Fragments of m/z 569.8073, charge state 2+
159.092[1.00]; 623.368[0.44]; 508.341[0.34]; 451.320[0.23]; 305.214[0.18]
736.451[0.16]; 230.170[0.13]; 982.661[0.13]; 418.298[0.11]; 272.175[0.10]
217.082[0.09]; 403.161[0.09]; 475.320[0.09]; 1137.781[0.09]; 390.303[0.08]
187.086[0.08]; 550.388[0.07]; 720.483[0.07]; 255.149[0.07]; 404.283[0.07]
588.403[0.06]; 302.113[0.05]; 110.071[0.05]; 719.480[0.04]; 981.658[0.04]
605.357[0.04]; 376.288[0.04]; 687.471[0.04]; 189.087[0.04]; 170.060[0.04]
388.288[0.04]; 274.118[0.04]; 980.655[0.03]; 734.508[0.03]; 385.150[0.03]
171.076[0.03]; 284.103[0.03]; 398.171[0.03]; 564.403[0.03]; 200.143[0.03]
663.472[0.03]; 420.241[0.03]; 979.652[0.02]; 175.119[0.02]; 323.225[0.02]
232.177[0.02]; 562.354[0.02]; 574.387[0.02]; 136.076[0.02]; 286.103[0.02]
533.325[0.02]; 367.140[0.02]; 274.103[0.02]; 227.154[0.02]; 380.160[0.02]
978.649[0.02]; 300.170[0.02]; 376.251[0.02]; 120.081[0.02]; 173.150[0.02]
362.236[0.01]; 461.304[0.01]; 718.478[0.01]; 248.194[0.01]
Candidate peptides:
  (+42.01)-M(+15.99)VNIDGK(+304.21): fairly high
PTMs: acetylation on the N-terminus, oxidation on M1 and a TMTpro tag on K7; Formula: C42[13C]7H84N10[15N]2O16S; Mass error: -2.1 ppm; Explained intensity: 31%; Bond coverage: 4 of 6; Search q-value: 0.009; Protein's organism: Mus musculus; Order not shown by the fragments: M1-N3
Labelled peaks:
159.092[1.00] <?>; 623.368[0.44] <y3>; 508.341[0.34] <y2>; 451.320[0.23] <y1>; 305.214[0.18] <whole tag>
736.451[0.16] <y4>; 230.170[0.13] <?>; 982.661[0.13] <?>; 418.298[0.11] <?>; 272.175[0.10] <?>
217.082[0.09] <?>; 403.161[0.09] <b3>; 475.320[0.09] <?>; 1137.781[0.09] <?>; 390.303[0.08] <?>
187.086[0.08] <?>; 550.388[0.07] <?>; 720.483[0.07] <?>; 255.149[0.07] <?>; 404.283[0.07] <?>
588.403[0.06] <?>; 302.113[0.05] <?>; 110.071[0.05] <?>; 719.480[0.04] <?>; 981.658[0.04] <?>
605.357[0.04] <y3-H2O>; 376.288[0.04] <?>; 687.471[0.04] <?>; 189.087[0.04] <?>; 170.060[0.04] <?>
388.288[0.04] <?>; 274.118[0.04] <?>; 980.655[0.03] <?>; 734.508[0.03] <?>; 385.150[0.03] <b3-H2O>
171.076[0.03] <?>; 284.103[0.03] <?>; 398.171[0.03] <?>; 564.403[0.03] <?>; 200.143[0.03] <?>
663.472[0.03] <?>; 420.241[0.03] <?>; 979.652[0.02] <?>; 175.119[0.02] <?>; 323.225[0.02] <?>
232.177[0.02] <?>; 562.354[0.02] <?>; 574.387[0.02] <?>; 136.076[0.02] <?>; 286.103[0.02] <?>
533.325[0.02] <?>; 367.140[0.02] <?>; 274.103[0.02] <?>; 227.154[0.02] <?>; 380.160[0.02] <?>
978.649[0.02] <?>; 300.170[0.02] <?>; 376.251[0.02] <?>; 120.081[0.02] <?>; 173.150[0.02] <?>
362.236[0.01] <?>; 461.304[0.01] <?>; 718.478[0.01] <?>; 248.194[0.01] <?>

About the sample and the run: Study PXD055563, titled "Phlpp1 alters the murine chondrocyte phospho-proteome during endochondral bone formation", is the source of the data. Species: Mus musculus. Conditions of this sample: material: chondrocytes; extract: total protein (unenriched); fraction: 06. The proteins were cleaved with trypsin. The mass spectrometer was Orbitrap Fusion Lumos.